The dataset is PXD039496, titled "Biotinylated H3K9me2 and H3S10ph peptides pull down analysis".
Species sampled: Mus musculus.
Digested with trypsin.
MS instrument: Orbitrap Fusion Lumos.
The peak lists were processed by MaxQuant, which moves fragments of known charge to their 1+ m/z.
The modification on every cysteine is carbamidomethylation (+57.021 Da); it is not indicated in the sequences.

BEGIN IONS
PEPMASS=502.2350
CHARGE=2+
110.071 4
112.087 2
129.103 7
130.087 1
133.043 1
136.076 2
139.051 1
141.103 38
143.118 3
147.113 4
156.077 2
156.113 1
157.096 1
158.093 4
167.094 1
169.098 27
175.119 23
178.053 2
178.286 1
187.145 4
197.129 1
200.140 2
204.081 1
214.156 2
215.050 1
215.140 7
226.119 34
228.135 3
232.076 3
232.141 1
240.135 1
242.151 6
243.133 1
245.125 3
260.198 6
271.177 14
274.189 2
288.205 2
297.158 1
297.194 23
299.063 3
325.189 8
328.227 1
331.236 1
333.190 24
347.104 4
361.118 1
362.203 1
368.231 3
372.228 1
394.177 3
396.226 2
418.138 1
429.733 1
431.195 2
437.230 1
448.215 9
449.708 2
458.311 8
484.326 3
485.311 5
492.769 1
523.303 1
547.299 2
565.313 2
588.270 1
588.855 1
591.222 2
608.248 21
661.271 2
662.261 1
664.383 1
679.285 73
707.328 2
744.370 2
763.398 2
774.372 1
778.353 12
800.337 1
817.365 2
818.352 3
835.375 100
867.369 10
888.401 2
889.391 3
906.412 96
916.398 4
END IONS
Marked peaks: 175.119 [y1], 333.190 [y3], 448.215 [y4], 608.248 [y5], 679.285 [y6], 778.353 [y7], 835.375 [y8], 906.412 [y9], 169.098 [b2], 226.119 [b3], 325.189 [b4], 396.226 [b5], 158.093 [y1-NH3], 245.125 [y2-NH3], 591.222 [y5-NH3], 661.271 [y6-H2O], 662.261 [y6-NH3], 817.365 [y8-H2O], 818.352 [y8-NH3], 888.401 [y9-H2O], 889.391 [y9-NH3], 141.103 [a2], 297.194 [a4], 368.231 [a5], 129.103 [int. GV-CO], 157.096 [int. GV], 204.081 [int. AC-CO], 228.135 [int. AGV], 232.076 [int. AC], 347.104 [int. ACD], 418.138 [int. ACDA], 112.087 [Imm-R-NH3], 133.043 [Imm-C(cam)]
Assignment: PAGVACDASR
How sure: 0.99
Mods: only the fixed ones
Elemental formula: C39H66N14O15S
Precursor mass error: +0.2 ppm
Explained intensity: 79%
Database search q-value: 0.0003
Taxon: Mus musculus